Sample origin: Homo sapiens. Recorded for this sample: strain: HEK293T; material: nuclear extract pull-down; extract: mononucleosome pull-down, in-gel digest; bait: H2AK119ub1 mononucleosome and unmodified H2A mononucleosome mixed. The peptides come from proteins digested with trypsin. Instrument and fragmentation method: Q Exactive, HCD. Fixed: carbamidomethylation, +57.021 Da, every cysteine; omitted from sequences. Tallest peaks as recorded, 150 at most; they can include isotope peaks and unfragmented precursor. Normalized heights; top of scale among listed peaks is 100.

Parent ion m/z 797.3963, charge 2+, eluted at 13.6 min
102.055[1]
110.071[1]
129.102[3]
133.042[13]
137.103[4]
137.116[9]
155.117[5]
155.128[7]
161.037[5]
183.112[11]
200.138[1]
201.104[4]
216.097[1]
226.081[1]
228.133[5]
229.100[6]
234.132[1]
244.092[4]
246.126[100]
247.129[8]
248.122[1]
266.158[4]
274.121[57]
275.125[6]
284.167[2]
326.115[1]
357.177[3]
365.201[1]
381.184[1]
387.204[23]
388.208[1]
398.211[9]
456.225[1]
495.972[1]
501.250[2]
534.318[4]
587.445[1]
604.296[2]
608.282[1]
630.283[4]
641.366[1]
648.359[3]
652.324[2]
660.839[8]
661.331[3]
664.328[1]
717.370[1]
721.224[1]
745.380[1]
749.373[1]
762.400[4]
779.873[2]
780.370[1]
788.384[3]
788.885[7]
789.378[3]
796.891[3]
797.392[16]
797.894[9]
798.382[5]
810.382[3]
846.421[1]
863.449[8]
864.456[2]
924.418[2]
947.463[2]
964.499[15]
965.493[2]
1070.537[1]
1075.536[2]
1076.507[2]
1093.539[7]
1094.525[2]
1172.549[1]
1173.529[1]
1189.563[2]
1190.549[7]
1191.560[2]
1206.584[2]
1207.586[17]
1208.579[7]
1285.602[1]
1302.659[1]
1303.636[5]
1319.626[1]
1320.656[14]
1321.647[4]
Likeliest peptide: CLLNETTNNK(+8)NEK(+8) (confidence 0.99)
Mods: a heavy SILAC label on K10 and a heavy SILAC label on K13; Formula: C51[13C]12H108N16[15N]4O25S; Explained intensity: 82%; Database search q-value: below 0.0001; Protein match: DNA-directed RNA polymerase I subunit RPA1 (POLR1A, O95602); Location: 1562-1574; Stretches of unproven order: none
Fragment ions: {"102.055": "Imm-E", "133.042": "a_1", "137.116": "y_1-H2O", "155.128": "y_1", "200.138": "int LN-CO", "216.097": "int TN", "226.081": "int NE-H2O", "228.133": "int LN", "244.092": "int NE", "246.126": "a_2", "247.129": "a_2 M+1", "266.158": "y_2-H2O", "274.121": "b_2", "275.125": "b_2 M+1", "284.167": "y_2", "357.177": "int LNE", "365.201": "int NNK(+8)", "381.184": "y_3-NH3", "387.204": "b_3", "388.208": "b_3 M+1", "398.211": "y_3", "501.250": "b_4", "534.318": "y_4", "604.296": "y_10++", "630.283": "b_5", "648.359": "y_5", "652.324": "y_11-NH3++", "660.839": "y_11++", "717.370": "y_12++", "745.380": "y_6-NH3", "762.400": "y_6", "788.384": "precursor-H2O++", "788.885": "precursor-NH3++", "797.392": "precursor++", "797.894": "precursor++ M+1", "846.421": "y_7-NH3", "863.449": "y_7", "864.456": "y_7 M+1", "947.463": "y_8-NH3", "964.499": "y_8", "1075.536": "y_9-H2O", "1076.507": "y_9-NH3", "1093.539": "y_9", "1189.563": "y_10-H2O", "1190.549": "y_10-NH3", "1191.560": "y_10-NH3 M+1", "1207.586": "y_10", "1208.579": "y_10 M+1", "1302.659": "y_11-H2O", "1303.636": "y_11-NH3", "1320.656": "y_11"}